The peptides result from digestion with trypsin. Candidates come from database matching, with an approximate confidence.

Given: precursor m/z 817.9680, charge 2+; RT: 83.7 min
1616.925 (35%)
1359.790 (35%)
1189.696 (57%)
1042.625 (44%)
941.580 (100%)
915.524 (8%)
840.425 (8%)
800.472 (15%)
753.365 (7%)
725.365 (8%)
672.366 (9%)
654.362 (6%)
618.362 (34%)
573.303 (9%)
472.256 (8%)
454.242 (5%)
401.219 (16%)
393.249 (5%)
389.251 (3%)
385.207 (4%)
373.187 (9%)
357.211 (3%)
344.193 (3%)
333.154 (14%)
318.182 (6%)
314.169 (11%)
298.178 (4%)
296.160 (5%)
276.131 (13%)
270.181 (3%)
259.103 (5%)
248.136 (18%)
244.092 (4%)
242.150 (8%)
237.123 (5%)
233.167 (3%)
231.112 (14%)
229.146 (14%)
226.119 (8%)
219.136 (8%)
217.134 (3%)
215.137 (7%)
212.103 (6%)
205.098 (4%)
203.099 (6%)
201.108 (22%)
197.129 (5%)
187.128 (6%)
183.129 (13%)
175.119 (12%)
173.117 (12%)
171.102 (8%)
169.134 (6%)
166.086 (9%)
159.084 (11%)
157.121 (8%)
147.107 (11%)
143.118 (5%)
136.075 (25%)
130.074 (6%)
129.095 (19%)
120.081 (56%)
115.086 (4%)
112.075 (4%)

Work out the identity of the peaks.
| m/z | ion |
|---|---|
| 175.119 | y1 +R |
| 389.251 | y3 +LT |
| 941.580 | y8 |
| 1042.625 | y9 +T |
| 1189.696 | y10 +F |
| 333.154 | b3 +QFG |
| 197.129 | internal-TI-18 |
| 205.098 | internal-FG |
| 215.137 | internal-TI |
| 242.150 | internal-IQ |
| 318.182 | internal-FGL |
| 120.081 | imm F |

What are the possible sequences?
* QFGLFTPIQTILTR, very likely

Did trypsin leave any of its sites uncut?
No site was missed.

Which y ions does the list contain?
y1, y3, y8, y9 and y10.

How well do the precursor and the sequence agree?
Computed m/z 817.9669, giving +1.4 ppm error.

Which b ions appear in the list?
b3.